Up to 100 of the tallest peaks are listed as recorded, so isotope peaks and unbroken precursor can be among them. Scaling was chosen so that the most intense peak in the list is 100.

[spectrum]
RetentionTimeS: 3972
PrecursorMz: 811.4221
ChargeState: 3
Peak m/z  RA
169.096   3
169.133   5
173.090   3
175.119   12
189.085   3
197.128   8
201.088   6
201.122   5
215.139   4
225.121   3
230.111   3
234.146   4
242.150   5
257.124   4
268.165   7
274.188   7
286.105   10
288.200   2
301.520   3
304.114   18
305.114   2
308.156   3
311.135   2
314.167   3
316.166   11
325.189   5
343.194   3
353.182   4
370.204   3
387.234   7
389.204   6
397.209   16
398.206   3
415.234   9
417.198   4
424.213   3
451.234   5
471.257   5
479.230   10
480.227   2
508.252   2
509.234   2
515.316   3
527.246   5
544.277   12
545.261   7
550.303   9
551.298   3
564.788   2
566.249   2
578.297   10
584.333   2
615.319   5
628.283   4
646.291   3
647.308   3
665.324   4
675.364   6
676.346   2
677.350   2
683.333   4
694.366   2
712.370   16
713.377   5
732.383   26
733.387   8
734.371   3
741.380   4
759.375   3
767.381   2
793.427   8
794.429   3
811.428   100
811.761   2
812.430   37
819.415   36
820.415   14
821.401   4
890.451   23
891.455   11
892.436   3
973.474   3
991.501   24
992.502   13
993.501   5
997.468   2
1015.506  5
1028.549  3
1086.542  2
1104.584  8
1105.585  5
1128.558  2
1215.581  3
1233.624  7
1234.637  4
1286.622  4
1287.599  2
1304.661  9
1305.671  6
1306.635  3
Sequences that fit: {"TSDIGATLQQIAELTASGC(cam)QIVR": "high"}
Modified residues: carbamidomethylation on C19 | Elemental formula: C101H174N30O37S | Error: +2.8 ppm | Matched intensity: 46% | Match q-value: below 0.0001 | Order not shown by the fragments: T1-S2, G5-A6, T7-Q10, C19-I21
Identified fragments:
- 819.42: y7
- 732.38: y6
- 991.50: y9
- 890.45: y8
- 304.11: b3
- 820.42: y7 iso1
- 992.50: y9 iso1
- 175.12: y1
- 544.28: y10-NH3^2+
- 891.46: y8 iso1
- 286.11: b3-H2O
- 1304.66: y12
- 733.39: y6 iso1
- 1104.58: y10
- 197.13: TL-H2O internal
- 1233.62: y11
- 274.19: y2
- 545.26: b6
- 389.20: a4
- 675.36: y5
- 201.09: AE internal
- 1305.67: y12 iso1
- 1015.51: b10
- 242.15: LQ internal
- 993.50: y9 iso2
- 527.25: b6-H2O
- 471.26: TLQQ internal
- 1105.59: y10 iso1
- 1234.64: y11 iso1
- 741.38: b8-H2O
- 417.20: b4
- 257.12: QQ internal
- 215.14: TL internal
- 173.09: AT internal
- 189.09: b2
- 230.11: GAT internal
- 305.11: b3 iso1

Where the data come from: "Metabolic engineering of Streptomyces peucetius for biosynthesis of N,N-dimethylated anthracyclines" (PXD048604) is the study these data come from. The sample was taken from Streptomyces peucetius subsp. caesius. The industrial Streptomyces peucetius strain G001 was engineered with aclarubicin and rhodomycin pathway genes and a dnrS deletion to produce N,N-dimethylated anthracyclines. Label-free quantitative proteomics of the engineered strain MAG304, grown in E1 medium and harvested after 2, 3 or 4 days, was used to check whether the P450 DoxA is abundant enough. Proteins were subjected to digestion with trypsin. Mass spectrometer: Q Exactive HF. Fragmentation method: HCD.